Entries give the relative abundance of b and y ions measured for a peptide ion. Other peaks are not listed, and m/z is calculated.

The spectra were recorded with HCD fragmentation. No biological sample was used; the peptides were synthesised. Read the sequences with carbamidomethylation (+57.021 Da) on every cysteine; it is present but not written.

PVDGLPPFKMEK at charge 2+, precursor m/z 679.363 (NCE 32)
147.113;0.13 = y1
197.128;0.18 = b2
312.155;0.18 = b3
369.177;0.26 = b4
407.196;0.02 = y3
438.736;0.03 = y7++
482.261;0.08 = b5
535.291;0.04 = y4
579.314;0.02 = b6
779.412;0.09 = y6
823.435;0.02 = b8
876.465;1.00 = y7
989.549;0.04 = y8
1046.570;0.08 = y9
1161.597;0.22 = y10
1260.666;0.05 = y11

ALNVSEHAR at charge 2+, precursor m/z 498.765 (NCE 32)
175.119;0.07 = y1
185.128;0.29 = b2
246.156;0.06 = y2
299.171;0.33 = b3
300.148;0.03 = y5++
349.683;0.05 = y6++
383.215;0.17 = y3
398.240;0.02 = b4
406.704;0.18 = y7++
463.246;0.08 = y8++
485.272;0.01 = b5
512.258;0.14 = y4
599.290;1.00 = y5
614.314;0.01 = b6
698.358;0.38 = y6
751.373;0.01 = b7
812.401;0.76 = y7
822.410;0.01 = b8
925.485;0.01 = y8

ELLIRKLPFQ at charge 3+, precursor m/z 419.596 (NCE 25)
147.076;0.51 = y1
243.134;0.03 = b2
294.145;0.05 = y2
391.198;0.09 = y3
394.742;0.15 = y6++
433.795;0.01 = b7++
451.285;0.44 = y7++
482.321;0.01 = b8++
504.282;0.01 = y4
507.827;1.00 = y8++
555.855;0.32 = b9++
564.369;0.16 = y9++
632.377;0.01 = y5

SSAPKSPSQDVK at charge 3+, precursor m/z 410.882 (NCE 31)
147.113;0.31 = y1
175.071;0.46 = b2
246.181;0.80 = y2
493.269;1.00 = y9++
528.788;0.42 = y10++
673.352;0.57 = y6
742.373;0.23 = b8
760.384;0.80 = y7
888.479;0.31 = y8

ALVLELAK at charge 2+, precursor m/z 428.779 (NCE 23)
147.113;0.02 = y1
185.128;0.41 = b2
218.150;0.03 = y2
284.197;0.08 = b3
287.184;0.01 = y5++
331.234;0.03 = y3
336.718;0.10 = y6++
393.260;0.04 = y7++
397.281;0.01 = b4
460.277;0.09 = y4
526.324;0.02 = b5
573.361;0.41 = y5
639.408;0.01 = b6
672.429;1.00 = y6
785.513;0.04 = y7